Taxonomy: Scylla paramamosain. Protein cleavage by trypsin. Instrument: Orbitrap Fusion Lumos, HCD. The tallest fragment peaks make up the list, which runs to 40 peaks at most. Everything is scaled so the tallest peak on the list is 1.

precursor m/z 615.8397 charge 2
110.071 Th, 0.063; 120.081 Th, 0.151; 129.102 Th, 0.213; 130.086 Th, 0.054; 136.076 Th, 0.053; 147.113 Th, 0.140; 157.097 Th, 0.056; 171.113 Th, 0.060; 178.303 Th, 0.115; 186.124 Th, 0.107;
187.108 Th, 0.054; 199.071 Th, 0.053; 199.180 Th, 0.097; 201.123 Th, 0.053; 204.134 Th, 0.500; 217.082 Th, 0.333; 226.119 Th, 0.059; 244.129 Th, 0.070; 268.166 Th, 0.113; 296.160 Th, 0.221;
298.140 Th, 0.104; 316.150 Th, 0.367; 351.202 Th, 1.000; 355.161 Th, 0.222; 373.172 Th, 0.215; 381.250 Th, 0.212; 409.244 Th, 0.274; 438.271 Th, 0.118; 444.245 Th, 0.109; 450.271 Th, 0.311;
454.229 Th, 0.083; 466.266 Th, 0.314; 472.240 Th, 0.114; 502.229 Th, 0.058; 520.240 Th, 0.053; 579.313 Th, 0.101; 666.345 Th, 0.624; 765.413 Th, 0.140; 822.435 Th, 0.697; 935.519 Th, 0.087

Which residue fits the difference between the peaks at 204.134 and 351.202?
The residue matching the gap of 147.068 is phenylalanine (F), residue mass 147.068.

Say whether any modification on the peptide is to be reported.
Yes. Modification(s): cyclisation to pyroglutamate on the N-terminus.

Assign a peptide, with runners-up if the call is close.
[-17.0265]-QALLGVSEVFGK
Chance of being right: 99%
Alternative assignments: -

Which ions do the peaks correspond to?
m/z 120.081: imm(F)
m/z 129.102: y1-H2O
m/z 130.086: y1-NH3
m/z 147.113: y1
m/z 157.097: internal GV
m/z 171.113: internal LG
m/z 186.124: y2-H2O
m/z 187.108: y2-NH3
m/z 199.071: internal SE-H2O
m/z 204.134: y2
m/z 217.082: internal SE
m/z 226.119: internal GVS-H2O
m/z 244.129: internal GVS
m/z 268.166: a3
m/z 296.160: b3
m/z 298.140: internal VSE-H2O
m/z 316.150: internal VSE
m/z 351.202: y3
m/z 373.172: internal GVSE
m/z 381.250: a4
m/z 409.244: b4
m/z 438.271: a5
m/z 450.271: y4
m/z 466.266: b5
m/z 579.313: y5
m/z 666.345: y6
m/z 765.413: y7
m/z 822.435: y8
m/z 935.519: y9

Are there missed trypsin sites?
Zero missed sites.